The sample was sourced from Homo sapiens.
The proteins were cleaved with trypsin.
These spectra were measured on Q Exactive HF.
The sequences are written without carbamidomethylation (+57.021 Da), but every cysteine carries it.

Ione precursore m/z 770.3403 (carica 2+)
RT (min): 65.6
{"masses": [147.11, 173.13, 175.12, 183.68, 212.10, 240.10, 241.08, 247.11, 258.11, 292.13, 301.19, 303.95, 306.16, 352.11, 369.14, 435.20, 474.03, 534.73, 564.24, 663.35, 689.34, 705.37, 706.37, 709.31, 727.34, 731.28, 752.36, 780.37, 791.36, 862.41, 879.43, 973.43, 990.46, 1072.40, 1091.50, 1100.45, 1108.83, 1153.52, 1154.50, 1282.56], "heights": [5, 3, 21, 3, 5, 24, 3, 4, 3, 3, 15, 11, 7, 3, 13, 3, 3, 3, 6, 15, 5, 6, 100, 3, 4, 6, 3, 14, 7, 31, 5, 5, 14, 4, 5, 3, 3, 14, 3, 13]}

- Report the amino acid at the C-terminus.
  Arginine, symbol R.

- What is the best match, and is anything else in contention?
  EQEYQAQVEEMR (confident)

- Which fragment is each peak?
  {"y1": 175.12, "b2-H2O": 240.10, "b2-NH3": 241.08, "b2": 258.11, "YQ internal": 292.13, "y2": 306.16, "b3-H2O": 369.14, "y3": 435.20, "y4": 564.24, "y6": 791.36, "y7": 862.41, "y8-NH3": 973.43, "y8": 990.46, "y9": 1153.52, "y10": 1282.56}

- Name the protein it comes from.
  Citron Rho-interacting kinase (CIT, O14578), residues 554 to 565.